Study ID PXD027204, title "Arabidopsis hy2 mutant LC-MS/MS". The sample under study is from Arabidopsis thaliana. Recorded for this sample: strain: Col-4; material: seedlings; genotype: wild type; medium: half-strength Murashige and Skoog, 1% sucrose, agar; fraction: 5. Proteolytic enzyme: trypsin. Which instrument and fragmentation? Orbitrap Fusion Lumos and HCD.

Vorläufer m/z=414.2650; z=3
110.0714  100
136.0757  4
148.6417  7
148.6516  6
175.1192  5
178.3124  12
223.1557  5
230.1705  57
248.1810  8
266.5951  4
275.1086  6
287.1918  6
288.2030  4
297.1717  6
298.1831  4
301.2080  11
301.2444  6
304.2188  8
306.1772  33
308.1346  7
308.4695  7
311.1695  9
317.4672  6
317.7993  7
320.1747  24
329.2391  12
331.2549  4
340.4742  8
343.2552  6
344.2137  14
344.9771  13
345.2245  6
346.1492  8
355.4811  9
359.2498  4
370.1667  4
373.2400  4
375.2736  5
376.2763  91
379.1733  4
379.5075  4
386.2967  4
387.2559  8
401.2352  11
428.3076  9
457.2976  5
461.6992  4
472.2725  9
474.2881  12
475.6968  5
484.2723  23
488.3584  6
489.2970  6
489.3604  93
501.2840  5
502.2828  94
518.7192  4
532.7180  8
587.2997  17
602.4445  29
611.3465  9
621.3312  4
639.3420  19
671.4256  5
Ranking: {"(tmt)-NASHLLK(tmt)": 0.95}
Modified residues: a TMT 6/10/11-plex tag on the N-terminus and a TMT 6/10/11-plex tag on K7 | Chemical formula: C50[13C]8H99N13[15N]2O14 | Observed mass: 1239.773 Da | Residues whose order the peaks leave open: A2-S3
Fragment assignments:
110.0714  100 (immonium H)
136.0757  4 (n/a)
148.6417  7 (n/a)
148.6516  6 (n/a)
175.1192  5 (n/a)
178.3124  12 (n/a)
223.1557  5 (n/a)
230.1705  57 (tag ion)
248.1810  8 (n/a)
266.5951  4 (n/a)
275.1086  6 (n/a)
287.1918  6 (n/a)
288.2030  4 (n/a)
297.1717  6 (n/a)
298.1831  4 (n/a)
301.2080  11 (n/a)
301.2444  6 (n/a)
304.2188  8 (n/a)
306.1772  33 (n/a)
308.1346  7 (n/a)
308.4695  7 (n/a)
311.1695  9 (b4-H2O 2+)
317.4672  6 (n/a)
317.7993  7 (n/a)
320.1747  24 (b4 2+)
329.2391  12 (n/a)
331.2549  4 (n/a)
340.4742  8 (n/a)
343.2552  6 (n/a)
344.2137  14 (b1)
344.9771  13 (n/a)
345.2245  6 (n/a)
346.1492  8 (n/a)
355.4811  9 (n/a)
359.2498  4 (y1-NH3)
370.1667  4 (n/a)
373.2400  4 (n/a)
375.2736  5 (n/a)
376.2763  91 (y1)
379.1733  4 (n/a)
379.5075  4 (n/a)
386.2967  4 (n/a)
387.2559  8 (a2)
401.2352  11 (n/a)
428.3076  9 (n/a)
457.2976  5 (n/a)
461.6992  4 (n/a)
472.2725  9 (n/a)
474.2881  12 (a3)
475.6968  5 (n/a)
484.2723  23 (b3-H2O)
488.3584  6 (n/a)
489.2970  6 (n/a)
489.3604  93 (y2)
501.2840  5 (n/a)
502.2828  94 (b3)
518.7192  4 (n/a)
532.7180  8 (n/a)
587.2997  17 (n/a)
602.4445  29 (y3)
611.3465  9 (a4)
621.3312  4 (b4-H2O)
639.3420  19 (b4)
671.4256  5 (n/a)